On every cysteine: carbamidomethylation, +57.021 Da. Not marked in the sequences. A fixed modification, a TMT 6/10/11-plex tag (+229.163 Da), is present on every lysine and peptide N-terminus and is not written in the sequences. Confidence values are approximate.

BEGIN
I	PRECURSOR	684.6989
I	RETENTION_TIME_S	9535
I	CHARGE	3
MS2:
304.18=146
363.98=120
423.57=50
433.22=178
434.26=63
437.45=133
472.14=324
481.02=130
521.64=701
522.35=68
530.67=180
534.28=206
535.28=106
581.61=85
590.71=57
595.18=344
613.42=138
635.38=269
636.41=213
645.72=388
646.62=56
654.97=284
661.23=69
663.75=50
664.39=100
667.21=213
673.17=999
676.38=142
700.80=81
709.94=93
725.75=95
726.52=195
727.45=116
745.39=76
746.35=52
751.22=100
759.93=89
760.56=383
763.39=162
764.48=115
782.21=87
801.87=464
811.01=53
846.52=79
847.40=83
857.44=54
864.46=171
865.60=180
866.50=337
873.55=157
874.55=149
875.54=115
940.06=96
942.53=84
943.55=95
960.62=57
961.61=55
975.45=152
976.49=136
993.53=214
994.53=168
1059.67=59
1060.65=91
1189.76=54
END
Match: VGNILFSVETQTTEER
P(correct): 0.99
Competing matches: none found
Calculated monoisotopic mass: 2051.0738 Da
Precursor error: +0.5 ppm
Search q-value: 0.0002
Source protein: Tetratricopeptide repeat protein 13 (TTC13, Q8NBP0)
Residues: 699-714
Protein's organism: Homo sapiens
Precursor neutral mass: 2051.075 Da
Residues whose order the peaks leave open: V1-I4, E15-R16
Assigned peaks:
mz,ion
304.18,y(2)
433.22,y(3)
434.26,y(3) 13C
521.64,b(8)-H2O(2+)
530.67,b(8)(2+)
534.28,y(4)
595.18,b(9)(2+)
613.42,b(4)
635.38,y(5)
645.72,b(10)(2+)
654.97,y(11)-H2O(2+)
663.75,y(11)(2+)
726.52,b(5)
727.45,b(5) 13C
745.39,y(6)-H2O
759.93,b(12)(2+)
763.39,y(6)
846.52,y(7)-H2O
847.40,y(7)-NH3
864.46,y(7)
873.55,b(6)
942.53,b(7)-H2O
943.55,b(7)-NH3
960.62,b(7)
975.45,y(8)-H2O
993.53,y(8)
994.53,y(8) 13C
1059.67,b(8)

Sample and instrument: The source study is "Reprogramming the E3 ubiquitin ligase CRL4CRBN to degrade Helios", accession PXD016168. The sample was sourced from Homo sapiens. Cleaved with trypsin. Fragment spectra were generated by CID and measured on Orbitrap Fusion Lumos. Low-resolution MS/MS; allow 0.5 m/z on fragment masses.